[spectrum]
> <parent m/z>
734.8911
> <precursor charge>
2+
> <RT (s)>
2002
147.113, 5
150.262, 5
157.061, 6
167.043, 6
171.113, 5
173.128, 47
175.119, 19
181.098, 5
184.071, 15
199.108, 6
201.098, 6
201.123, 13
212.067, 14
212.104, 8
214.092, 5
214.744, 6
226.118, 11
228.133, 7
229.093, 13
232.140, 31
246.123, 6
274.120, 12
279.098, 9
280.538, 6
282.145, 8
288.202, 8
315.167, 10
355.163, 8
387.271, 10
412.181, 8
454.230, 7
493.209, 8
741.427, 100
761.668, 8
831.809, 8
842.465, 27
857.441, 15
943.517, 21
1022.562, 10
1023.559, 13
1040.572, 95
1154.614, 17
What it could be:
1) SLNNPTTPQEVLR	99%
Calculated mass: 1467.7682 Da
Error: -0.3 ppm
Intensity explained: 73%
Backbone bonds with an ion: 9 of 12
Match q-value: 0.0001
From protein: [NU+] prion formation protein 1 (MMYC01_201312, A0A175WHG6)
Residues: 303-315
Species: Madurella mycetomatis
Measured neutral mass: 1467.768 Da
Peak labels: 175.119 -> y1, 288.202 -> y2, 387.271 -> y3, 741.427 -> y6, 842.465 -> y7, 943.517 -> y8, 1040.572 -> y9, 1154.614 -> y10, 201.123 -> b2, 315.167 -> b3, 1022.562 -> y9-18, 412.181 -> b4-17, 173.128 -> a2, 171.113 -> internal PT-28, 181.098 -> internal PT-18, 199.108 -> internal PT, 201.098 -> internal NN-28, 212.104 -> internal NP, 226.118 -> internal PQ, 228.133 -> internal LN, 229.093 -> internal NN, 355.163 -> internal PQE, 454.230 -> internal PQEV, 1023.559 -> y9-18 M+1

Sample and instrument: Organism: Madurella mycetomatis. Experimental condition: strain: MM55; material: mycelia; treatment: iron limitation; time: 7 days; medium: iron-deplete yeast nitrogen base with glucose and glutamine, pH 6.5; extract: SDS lysate, FASP tryptic digest. Protein digestion was performed with trypsin. Data were collected with HCD fragmentation on Q Exactive.